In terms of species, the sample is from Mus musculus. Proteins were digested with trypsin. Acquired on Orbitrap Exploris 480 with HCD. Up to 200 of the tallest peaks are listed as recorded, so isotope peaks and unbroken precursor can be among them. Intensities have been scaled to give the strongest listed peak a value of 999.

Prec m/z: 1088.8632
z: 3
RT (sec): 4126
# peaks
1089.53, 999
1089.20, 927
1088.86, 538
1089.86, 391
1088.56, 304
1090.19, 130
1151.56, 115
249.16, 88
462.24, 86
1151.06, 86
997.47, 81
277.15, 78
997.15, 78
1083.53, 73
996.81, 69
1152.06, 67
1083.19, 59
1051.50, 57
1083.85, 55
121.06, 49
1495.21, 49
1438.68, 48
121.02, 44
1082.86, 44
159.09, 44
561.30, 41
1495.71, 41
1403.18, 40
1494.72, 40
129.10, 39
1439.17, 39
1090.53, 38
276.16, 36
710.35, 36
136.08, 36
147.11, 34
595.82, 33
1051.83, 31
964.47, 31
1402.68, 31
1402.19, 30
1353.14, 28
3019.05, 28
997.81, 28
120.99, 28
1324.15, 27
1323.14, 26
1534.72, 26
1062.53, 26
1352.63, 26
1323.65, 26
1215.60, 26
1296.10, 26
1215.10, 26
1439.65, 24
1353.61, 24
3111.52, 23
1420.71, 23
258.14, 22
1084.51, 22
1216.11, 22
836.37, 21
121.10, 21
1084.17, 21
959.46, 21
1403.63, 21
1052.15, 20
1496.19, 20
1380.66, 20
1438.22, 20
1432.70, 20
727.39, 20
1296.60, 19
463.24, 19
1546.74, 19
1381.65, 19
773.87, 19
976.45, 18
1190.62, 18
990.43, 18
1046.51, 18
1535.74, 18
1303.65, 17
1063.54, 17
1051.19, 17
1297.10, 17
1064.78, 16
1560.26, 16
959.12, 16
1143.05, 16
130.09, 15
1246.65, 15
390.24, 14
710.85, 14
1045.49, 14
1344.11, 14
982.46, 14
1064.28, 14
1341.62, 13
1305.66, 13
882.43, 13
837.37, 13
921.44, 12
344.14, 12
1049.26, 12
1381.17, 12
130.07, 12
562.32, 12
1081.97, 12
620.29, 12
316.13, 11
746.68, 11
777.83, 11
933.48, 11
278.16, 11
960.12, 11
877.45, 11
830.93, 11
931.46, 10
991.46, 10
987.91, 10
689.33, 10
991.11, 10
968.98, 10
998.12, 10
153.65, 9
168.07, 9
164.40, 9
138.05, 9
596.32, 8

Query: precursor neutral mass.
Computed: 3263.568 Da. Method: (m/z − 1.00728) × 3.

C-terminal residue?
Lysine (K).

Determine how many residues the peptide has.
27 residues long.

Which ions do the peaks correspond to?
147.11 y1, 276.16 y2, 462.24 y3, 561.30 y4, 933.48 y7, 1062.53 y8, 1190.62 y9, 595.82 y9²⁺, 1305.66 y10, 710.35 y11²⁺, 1534.72 y12, 1151.06 y19²⁺, 1215.10 y20²⁺, 1323.14 y22²⁺, 1380.66 y23²⁺, 959.12 y24³⁺, 1494.72 y25²⁺, 996.81 y25³⁺, 277.15 b2, 390.24 b3, 620.29 b5, 836.37 b7, 964.47 b8, 1303.65 b11, 1432.70 b12, 1546.74 b13, 773.87 b13²⁺, 1296.10 b22²⁺, 1352.63 b23²⁺, 1402.19 b24²⁺, 129.10 y1-H2O, 130.09 y1-NH3, 258.14 y2-H2O, 1045.49 y8-NH3, 1344.11 b23-NH3²⁺, 249.16 a2, 1082.86 precursor-H2O³⁺, 1088.86 precursor³⁺, 316.13 int. WE, 136.08 imm. Y, 159.09 imm. W, 278.16 b2 iso1, 463.24 y3 iso1, 596.32 y9²⁺ iso1, 710.85 y11²⁺ iso1, 837.37 b7 iso1, 959.46 y24³⁺ iso1, 997.15 y25³⁺ iso1, 1089.20 precursor³⁺ iso1, 1089.53 precursor³⁺ iso2, 1089.86 precursor³⁺ iso3, 1151.56 y19²⁺ iso1, 1152.06 y19²⁺ iso2, 1215.60 y20²⁺ iso1, 1216.11 y20²⁺ iso2, 1296.60 b22²⁺ iso1, 1297.10 b22²⁺ iso2, 1323.65 y22²⁺ iso1, 1324.15 y22²⁺ iso2, 1353.14 b23²⁺ iso1, 1381.17 y23²⁺ iso1, 1402.68 b24²⁺ iso1, 1403.18 b24²⁺ iso2, 1495.21 y25²⁺ iso1, 1495.71 y25²⁺ iso2

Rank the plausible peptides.
LYLDDSEKPLEENLADNDKEC[+57.0215]VIVWEK
Probability: 99%